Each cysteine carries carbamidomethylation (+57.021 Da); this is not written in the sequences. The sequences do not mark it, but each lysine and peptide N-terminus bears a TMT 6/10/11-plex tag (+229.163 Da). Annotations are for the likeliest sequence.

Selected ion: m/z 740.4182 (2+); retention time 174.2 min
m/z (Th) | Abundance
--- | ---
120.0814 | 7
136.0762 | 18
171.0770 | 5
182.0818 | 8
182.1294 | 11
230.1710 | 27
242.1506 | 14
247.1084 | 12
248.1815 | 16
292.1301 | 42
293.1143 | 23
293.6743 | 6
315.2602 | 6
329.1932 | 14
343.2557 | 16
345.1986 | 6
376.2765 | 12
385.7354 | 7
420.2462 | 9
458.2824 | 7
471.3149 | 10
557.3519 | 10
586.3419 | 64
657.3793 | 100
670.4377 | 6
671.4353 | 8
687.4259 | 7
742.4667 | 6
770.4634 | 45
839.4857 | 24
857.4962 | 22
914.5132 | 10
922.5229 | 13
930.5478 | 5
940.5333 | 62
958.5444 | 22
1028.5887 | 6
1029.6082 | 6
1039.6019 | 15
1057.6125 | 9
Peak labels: 182.08 [y1]; 343.26 [b1]; 471.31 [b2]; 586.34 [b3]; 657.38 [b4]; 770.46 [b5]; 857.50 [b6]; 958.54 [b7]; 1057.61 [b8]; 292.13 [y2-H2O]; 293.11 [y2-NH3]; 839.49 [b6-H2O]; 940.53 [b7-H2O]; 1039.60 [b8-H2O]; 315.26 [a1]; 742.47 [a5]; 930.55 [a7]; 242.15 [internal LQ]; 136.08 [imm. Y]; 230.17 [cleaved tag]
Candidate: IQDALSTVLQY [high, 99%]
PTMs: only the fixed ones | Elemental formula: C64[13C]4H111N14[15N]O21 | Monoisotopic mass: 1478.8183 Da | Error: +2.4 ppm | From protein: Eukaryotic translation initiation factor 3 subunit F (EIF3F, O00303) | Protein's organism: Homo sapiens | Observed mass: 1478.822 Da | Specificity: one end was not made by the enzyme

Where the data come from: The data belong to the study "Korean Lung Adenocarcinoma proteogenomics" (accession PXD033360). The specimen is from Homo sapiens. Sample conditions: material: lung tissue; clinical group: never-smoker lung adenocarcinoma without EGFR or ALK alteration; extract: tryptic peptides, high-pH reversed-phase fraction, global proteome; fraction: 10. The protease used was trypsin. The peptide ions were fragmented by HCD; the mass spectrometer was Q Exactive.